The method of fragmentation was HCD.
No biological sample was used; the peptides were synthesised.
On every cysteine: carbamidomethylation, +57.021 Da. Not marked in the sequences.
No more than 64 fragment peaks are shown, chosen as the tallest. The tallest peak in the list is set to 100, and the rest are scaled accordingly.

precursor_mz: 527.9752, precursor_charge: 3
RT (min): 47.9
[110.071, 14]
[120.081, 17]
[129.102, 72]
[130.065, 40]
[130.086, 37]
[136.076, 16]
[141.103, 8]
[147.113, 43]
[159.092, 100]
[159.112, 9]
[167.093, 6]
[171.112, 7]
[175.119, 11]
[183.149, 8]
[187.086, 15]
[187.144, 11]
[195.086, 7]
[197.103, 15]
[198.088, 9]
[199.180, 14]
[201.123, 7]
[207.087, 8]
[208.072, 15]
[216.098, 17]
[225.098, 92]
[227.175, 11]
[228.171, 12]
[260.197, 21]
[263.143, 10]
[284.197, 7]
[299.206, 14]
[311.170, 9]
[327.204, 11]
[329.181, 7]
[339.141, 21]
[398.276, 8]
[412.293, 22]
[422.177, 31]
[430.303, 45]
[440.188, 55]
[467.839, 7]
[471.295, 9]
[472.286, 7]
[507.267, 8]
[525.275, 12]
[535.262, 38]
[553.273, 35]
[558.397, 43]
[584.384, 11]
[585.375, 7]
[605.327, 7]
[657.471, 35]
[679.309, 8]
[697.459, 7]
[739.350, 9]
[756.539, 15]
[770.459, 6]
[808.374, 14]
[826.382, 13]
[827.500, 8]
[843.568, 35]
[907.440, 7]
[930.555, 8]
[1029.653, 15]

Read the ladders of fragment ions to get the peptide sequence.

The neutral mass calculated from the precursor m/z 527.9752 and charge 3+ is 1580.904 Da.

For the y series, read from the C-terminus and start from water plus a proton (19.018):
y1 147.113: +128.095 = K
y2 260.197: +113.084 = L/I
y4 430.303: +170.106 = possibly A + V, or G + L/I (order not shown)
y5 558.397: +128.094 = K
y6 657.471: +99.074 = V
y7 756.539: +99.068 = V
y8 843.568: +87.029 = S
y9 1029.653: +186.085 = W
Remaining mass between the last y ion and MH+: 552.26 = a gap of unknown composition

b series, N-terminal end first, starting from the mass of a proton (1.007):
b2 225.098: +224.091 = possibly H + S (order not shown)
b3 339.141: +114.043 = N
b4 440.188: +101.047 = T
b5 553.273: +113.085 = L/I
b6 739.350: +186.077 = W
b7 826.382: +87.032 = S

Putting the steps together: [224.091]NTLWSVVK[170.106]LK. This is not a full sequence. L stands for leucine or isoleucine, which have the same mass.

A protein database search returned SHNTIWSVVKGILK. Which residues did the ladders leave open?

224.091 Da is SH, whose residues add up to 224.091.
170.106 Da is GI, whose residues add up to 170.106.
The whole peptide comes to 1580.904 Da, against 1580.904 measured.

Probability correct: 99%
Peak identities: 110.071 immonium H, 129.102 y(1)-H2O, 130.086 y(1)-NH3, 147.113 y(1), 159.092 immonium W, 171.112 int(GI), 187.144 y(3)²⁺, 197.103 a(2), 198.088 int(NT-H2O), 199.180 int(IL-CO), 207.087 b(2)-H2O, 216.098 int(NT), 225.098 b(2), 227.175 int(IL), 228.171 int(VK), 260.197 y(2), 284.197 int(GIL), 299.206 int(KGI), 311.170 int(NTI-H2O), 329.181 int(NTI), 339.141 b(3), 398.276 int(VKGI), 412.293 y(4)-H2O, 422.177 b(4)-H2O, 430.303 y(4), 440.188 b(4), 525.275 a(5), 535.262 b(5)-H2O, 553.273 b(5), 558.397 y(5), 605.327 b(11)²⁺, 657.471 y(6), 739.350 b(6), 756.539 y(7), 808.374 b(7)-H2O, 826.382 b(7), 843.568 y(8), 907.440 b(8)-H2O, 1029.653 y(9)